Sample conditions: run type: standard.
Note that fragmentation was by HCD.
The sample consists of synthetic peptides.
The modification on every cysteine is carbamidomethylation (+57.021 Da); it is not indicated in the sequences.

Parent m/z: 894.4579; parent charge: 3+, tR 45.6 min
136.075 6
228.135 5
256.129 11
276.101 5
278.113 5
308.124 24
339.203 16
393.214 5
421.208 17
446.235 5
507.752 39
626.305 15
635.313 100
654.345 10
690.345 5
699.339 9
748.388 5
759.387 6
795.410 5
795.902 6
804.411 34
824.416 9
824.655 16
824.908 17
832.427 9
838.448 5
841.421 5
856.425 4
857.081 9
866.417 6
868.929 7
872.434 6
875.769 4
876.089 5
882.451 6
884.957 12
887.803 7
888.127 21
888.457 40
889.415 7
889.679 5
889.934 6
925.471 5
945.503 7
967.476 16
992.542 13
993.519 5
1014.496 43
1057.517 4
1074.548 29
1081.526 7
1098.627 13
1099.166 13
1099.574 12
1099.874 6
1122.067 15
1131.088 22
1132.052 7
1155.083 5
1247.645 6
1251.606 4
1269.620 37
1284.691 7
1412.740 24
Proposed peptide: SGYIPSNILEPLQPGTPGTQGQSPSR
Probability: 0.90
Calculated mass: 2680.3457 Da
Backbone bonds with an ion: 9 of 25
Order not shown by the fragments: S1-Y3, P5-I8, P11-L12, P14-T16, P17-Q22, S23-R26
Ions assigned:
ion	m/z
Imm-Y	136.075
int NI	228.135
int PGT	256.129
b3	308.124
int PLQ	339.203
a4	393.214
b4	421.208
y4	446.235
y10²⁺	507.752
y13-H2O²⁺	626.305
y13²⁺	635.313
int PSNILE	654.345
y14²⁺	699.339
y16-H2O²⁺	795.410
y16-NH3²⁺	795.902
y16²⁺	804.411
b8	832.427
y17²⁺	868.929
p-H2O³⁺	888.457
y18²⁺	925.471
b9	945.503
y10	1014.496
b10-NH3	1057.517
b10	1074.548
y22-H2O²⁺	1122.067
y22²⁺	1131.088
y13-H2O	1251.606
y13	1269.620
b12	1284.691
b13	1412.740